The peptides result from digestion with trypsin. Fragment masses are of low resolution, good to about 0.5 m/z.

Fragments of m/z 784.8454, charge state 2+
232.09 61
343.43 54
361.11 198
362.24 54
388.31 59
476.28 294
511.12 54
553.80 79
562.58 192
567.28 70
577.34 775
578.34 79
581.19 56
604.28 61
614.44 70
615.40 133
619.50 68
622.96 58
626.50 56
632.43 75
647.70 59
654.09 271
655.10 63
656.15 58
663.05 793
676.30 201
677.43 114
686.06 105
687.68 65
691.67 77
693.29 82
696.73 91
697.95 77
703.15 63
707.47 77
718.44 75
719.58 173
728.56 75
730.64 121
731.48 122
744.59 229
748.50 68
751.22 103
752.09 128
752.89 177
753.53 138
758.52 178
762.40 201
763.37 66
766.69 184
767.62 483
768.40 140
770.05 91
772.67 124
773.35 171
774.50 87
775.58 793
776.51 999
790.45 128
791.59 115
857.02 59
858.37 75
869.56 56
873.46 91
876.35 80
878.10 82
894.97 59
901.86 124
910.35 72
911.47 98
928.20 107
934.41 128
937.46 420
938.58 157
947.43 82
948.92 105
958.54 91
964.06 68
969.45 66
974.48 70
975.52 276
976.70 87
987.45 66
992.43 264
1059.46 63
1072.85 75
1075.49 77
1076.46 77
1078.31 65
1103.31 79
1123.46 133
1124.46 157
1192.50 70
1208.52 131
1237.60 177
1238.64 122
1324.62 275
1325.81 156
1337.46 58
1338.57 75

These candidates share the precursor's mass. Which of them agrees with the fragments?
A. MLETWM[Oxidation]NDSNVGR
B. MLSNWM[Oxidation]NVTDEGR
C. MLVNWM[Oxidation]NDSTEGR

MLSNWM[Oxidation]NVTDEGR, labeled B. Tally of matched b and y ions: 8 for A, 18 for B and 8 for C.

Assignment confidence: almost certain, 99%
Fragment annotation:
232.09 → y2
361.11 → y3
362.24 → y3 isotope
476.28 → y4
562.58 → y9 2+
577.34 → y5
578.34 → y5 isotope
604.28 → a5
614.44 → b5-H2O
615.40 → b5-NH3
619.50 → y10 2+
632.43 → b5
663.05 → y11 2+
676.30 → y6
677.43 → y6 isotope
719.58 → y12 2+
762.40 → b6-NH3
763.37 → b6-NH3 isotope
773.35 → y7-NH3
774.50 → y7-NH3 isotope
775.58 → prec-H2O 2+
790.45 → y7
876.35 → b7-NH3
937.46 → y8
938.58 → y8 isotope
974.48 → b8-H2O
975.52 → b8-NH3
976.70 → b8-NH3 isotope
992.43 → b8
1075.49 → b9-H2O
1076.46 → b9-NH3
1123.46 → y9
1208.52 → b10
1237.60 → y10
1238.64 → y10 isotope
1324.62 → y11
1325.81 → y11 isotope
1337.46 → b11